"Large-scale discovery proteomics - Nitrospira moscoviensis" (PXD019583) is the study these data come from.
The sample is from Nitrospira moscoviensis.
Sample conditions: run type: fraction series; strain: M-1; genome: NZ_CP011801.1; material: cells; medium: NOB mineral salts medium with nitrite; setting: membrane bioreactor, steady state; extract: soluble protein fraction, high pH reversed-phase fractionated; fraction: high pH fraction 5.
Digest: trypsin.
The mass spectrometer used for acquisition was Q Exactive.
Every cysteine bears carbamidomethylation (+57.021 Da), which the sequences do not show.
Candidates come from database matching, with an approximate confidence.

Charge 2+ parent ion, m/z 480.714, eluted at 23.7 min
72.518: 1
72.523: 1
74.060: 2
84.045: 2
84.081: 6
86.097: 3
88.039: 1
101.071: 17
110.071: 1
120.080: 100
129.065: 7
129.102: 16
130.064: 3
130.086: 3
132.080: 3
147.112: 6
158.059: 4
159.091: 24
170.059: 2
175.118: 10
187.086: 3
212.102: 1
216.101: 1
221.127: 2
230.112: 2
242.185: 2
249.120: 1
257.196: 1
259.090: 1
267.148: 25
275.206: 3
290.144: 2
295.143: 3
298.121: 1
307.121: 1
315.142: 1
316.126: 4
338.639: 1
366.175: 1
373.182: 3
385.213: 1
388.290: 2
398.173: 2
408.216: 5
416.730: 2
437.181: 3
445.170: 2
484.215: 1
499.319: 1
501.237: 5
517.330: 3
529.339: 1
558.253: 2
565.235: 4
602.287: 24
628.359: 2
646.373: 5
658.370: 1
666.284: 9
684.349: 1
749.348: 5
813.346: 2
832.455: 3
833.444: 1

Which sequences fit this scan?
FFTQM(+15.99)DR (99%)

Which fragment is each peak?
74.06 imm T, 84.05 imm Q-NH3, 88.04 imm D, 101.07 imm Q, 120.08 imm F, 175.12 y1, 212.10 internal TQ-H2O, 221.13 internal FT-CO, 230.11 internal TQ, 249.12 internal FT, 267.15 a2, 290.14 y2, 295.14 b2, 373.18 y3-CH4SO, 398.17 y6-H2O 2+, 437.18 y3, 501.24 y4-CH4SO, 565.24 y4, 602.29 y5-CH4SO, 666.28 y5, 813.35 y6
Apparently also in the isolation window: GAWEELKK [z=2] - 129.07 b2, 147.11 y1, 275.21 y2, 315.14 b3, 388.29 y3, 517.33 y4, 646.37 y5, 832.46 y6